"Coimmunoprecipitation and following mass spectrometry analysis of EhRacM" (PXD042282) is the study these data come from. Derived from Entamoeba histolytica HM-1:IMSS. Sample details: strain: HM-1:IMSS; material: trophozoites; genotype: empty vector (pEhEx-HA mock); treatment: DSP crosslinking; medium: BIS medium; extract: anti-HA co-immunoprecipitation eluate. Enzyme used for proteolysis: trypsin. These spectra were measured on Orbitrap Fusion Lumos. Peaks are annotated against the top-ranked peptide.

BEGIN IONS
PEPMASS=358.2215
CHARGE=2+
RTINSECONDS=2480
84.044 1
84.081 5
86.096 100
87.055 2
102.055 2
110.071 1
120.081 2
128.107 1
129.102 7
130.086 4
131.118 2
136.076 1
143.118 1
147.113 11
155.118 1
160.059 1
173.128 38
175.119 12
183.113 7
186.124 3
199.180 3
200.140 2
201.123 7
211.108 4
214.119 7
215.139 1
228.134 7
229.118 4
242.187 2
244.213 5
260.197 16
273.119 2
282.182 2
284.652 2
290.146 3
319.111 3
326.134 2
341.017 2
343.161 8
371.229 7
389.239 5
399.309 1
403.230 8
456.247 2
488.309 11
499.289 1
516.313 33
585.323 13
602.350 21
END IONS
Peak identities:
y1: 147.113
y2: 260.197
y3: 389.239
y4: 488.309
y6: 602.350
b3: 228.134
b5: 456.247
y1-H2O: 129.102
y1-NH3: 130.086
y2-H2O: 242.187
y3-H2O: 371.229
y6-NH3: 585.323
a2: 143.118
a3: 200.140
internal-VE-CO: 201.123
internal-VE-H2O: 211.108
internal-GGV: 214.119
internal-VE: 229.118
internal-GGVE: 343.161
E-H2O immonium: 84.044
K-NH3 immonium: 84.081
L/I immonium: 86.096
E immonium: 102.055
Likeliest peptide: IGGVEIK, probability 99%
Modified residues: none | Theoretical neutral mass: 714.4276 Da | Explained intensity: 64% | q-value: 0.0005 | Stretches of unproven order: none